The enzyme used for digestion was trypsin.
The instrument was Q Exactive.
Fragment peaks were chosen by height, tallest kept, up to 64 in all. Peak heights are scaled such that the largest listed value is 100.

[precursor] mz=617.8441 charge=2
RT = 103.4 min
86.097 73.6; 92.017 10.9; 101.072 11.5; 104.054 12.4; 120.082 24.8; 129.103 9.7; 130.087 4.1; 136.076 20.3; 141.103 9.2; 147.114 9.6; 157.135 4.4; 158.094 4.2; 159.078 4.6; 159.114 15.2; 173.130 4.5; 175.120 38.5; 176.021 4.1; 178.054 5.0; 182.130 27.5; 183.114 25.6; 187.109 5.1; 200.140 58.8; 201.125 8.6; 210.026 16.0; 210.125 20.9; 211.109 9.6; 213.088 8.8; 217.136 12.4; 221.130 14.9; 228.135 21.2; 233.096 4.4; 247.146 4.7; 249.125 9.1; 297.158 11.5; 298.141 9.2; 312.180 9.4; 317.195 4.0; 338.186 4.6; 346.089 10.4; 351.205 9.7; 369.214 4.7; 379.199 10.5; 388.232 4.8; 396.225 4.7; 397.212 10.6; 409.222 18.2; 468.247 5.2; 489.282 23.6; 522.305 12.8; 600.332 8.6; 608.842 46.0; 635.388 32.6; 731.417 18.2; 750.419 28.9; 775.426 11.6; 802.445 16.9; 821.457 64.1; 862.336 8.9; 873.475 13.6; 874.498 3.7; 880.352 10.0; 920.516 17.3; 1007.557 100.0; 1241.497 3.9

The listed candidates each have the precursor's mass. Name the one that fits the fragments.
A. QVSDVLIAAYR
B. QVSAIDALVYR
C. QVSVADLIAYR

Answer: C
Tally of matched b and y ions: 6 for A, 5 for B and 10 for C.

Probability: 0.99
Marked peaks:
86.097 immonium L/I
101.072 a1
136.076 immonium Y
158.094 y1-NH3
159.114 int VS-CO
175.120 y1
187.109 int VS
200.140 a2
210.125 b2-H2O
211.109 b2-NH3
228.135 b2
297.158 b3-H2O
298.141 b3-NH3
338.186 y2
396.225 b4-H2O
397.212 b4-NH3
409.222 y3
468.247 b5-NH3
522.305 y4
608.842 prec-H2O++
635.388 y5
750.419 y6
821.457 y7
920.516 y8
1007.557 y9